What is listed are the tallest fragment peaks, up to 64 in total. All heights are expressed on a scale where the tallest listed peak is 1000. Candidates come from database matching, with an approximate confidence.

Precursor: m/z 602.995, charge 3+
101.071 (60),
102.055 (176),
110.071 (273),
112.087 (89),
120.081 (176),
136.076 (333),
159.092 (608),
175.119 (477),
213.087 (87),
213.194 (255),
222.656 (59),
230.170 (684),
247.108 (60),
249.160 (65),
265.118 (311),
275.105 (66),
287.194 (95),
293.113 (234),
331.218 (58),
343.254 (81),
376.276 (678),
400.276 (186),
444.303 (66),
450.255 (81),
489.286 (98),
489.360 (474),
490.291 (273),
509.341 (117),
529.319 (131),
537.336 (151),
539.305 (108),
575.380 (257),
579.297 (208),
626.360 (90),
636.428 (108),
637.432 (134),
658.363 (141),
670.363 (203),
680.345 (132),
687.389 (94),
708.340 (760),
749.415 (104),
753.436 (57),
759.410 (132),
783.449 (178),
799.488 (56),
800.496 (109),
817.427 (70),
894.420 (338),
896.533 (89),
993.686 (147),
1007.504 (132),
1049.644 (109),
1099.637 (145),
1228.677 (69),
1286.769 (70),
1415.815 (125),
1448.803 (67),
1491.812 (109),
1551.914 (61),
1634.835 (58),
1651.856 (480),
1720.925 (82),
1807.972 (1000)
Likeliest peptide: [+229.1629]-GYEEWLLNEIRR (very strong)
Mods: a TMT 6/10/11-plex tag on the N-terminus
Molecular formula: C79[13C]4H128N21[15N]O23
Calculated monoisotopic mass: 1805.9627 Da
Share of listed intensity explained: 41%
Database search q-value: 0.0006
Matched peaks: 102.055 (immonium E) | 112.087 (immonium R-NH3) | 136.076 (immonium Y) | 159.092 (immonium W) | 175.119 (y1) | 222.656 (y3++) | 230.170 (whole tag) | 287.194 (b1) | 331.218 (y2) | 444.303 (y3) | 450.255 (b2) | 579.297 (b3) | 670.363 (y5-NH3) | 680.345 (a4) | 687.389 (y5) | 708.340 (b4) | 783.449 (y6-NH3) | 894.420 (b5) | 896.533 (y7-NH3) | 1007.504 (b6) | 1099.637 (y8) | 1228.677 (y9)

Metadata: The sample was taken from Homo sapiens. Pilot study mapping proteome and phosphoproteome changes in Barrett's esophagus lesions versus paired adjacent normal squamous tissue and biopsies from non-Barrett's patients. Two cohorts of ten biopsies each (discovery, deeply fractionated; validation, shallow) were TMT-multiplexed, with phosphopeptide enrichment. Sample details: material: esophageal biopsy; multiplexed: Barrett's esophagus, paired adjacent normal and non-Barrett's control biopsies. Digestion enzyme: trypsin. Source instrument: Q Exactive HF-X. Peaks come from MaxQuant's processed lists, in which most multiply charged fragments are given as 1+.